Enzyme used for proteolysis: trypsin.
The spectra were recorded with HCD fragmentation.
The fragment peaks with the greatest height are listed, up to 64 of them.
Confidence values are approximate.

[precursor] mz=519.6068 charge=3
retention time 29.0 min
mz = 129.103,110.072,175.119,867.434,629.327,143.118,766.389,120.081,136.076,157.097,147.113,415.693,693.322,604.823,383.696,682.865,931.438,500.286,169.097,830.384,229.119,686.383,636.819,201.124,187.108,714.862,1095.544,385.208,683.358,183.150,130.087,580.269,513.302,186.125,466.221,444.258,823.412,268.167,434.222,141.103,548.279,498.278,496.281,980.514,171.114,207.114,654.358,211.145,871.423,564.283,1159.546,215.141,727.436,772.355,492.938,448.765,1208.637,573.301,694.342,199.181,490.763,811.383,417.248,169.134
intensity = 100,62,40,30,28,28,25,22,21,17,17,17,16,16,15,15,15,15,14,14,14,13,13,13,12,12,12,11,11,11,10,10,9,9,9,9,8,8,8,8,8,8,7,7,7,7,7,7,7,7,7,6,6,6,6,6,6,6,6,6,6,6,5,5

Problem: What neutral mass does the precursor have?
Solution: First m/z − 1.00728, then × 3: 1555.799 Da.

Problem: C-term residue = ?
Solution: Arginine, i.e. R.

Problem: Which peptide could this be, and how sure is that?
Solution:
1. KGVLDITHEM(ox)LER [99%]

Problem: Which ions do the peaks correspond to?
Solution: y1 at 175.12, y3 at 417.25, y4 at 564.28, y5 at 693.32, y6 at 830.38, y6²⁺ at 415.69, y7 at 931.44, y7²⁺ at 466.22, y9 at 1159.55, y9²⁺ at 580.27, y10²⁺ at 636.82, y12²⁺ at 714.86, b2 at 186.13, b5 at 513.30, b7 at 727.44, y4-CH4SO at 500.29, y5-CH4SO at 629.33, y6-CH4SO at 766.39, y6-CH4SO²⁺ at 383.70, y7-CH4SO at 867.43, y7-CH4SO²⁺ at 434.22, y8-CH4SO at 980.51, y9-CH4SO at 1095.54, y9-CH4SO²⁺ at 548.28, y10-CH4SO at 1208.64, y10-CH4SO²⁺ at 604.82, y12-CH4SO²⁺ at 682.87, b2-NH3 at 169.10, b3-NH3 at 268.17, b5-NH3 at 496.28, prec-CH4SO³⁺ at 498.28, internal GVLD at 385.21, imm H at 110.07

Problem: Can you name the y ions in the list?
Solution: y1, y3, y4, y5, y6, y7, y9, y10 and y12.

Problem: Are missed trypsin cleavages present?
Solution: The sequence shows 1: after K1.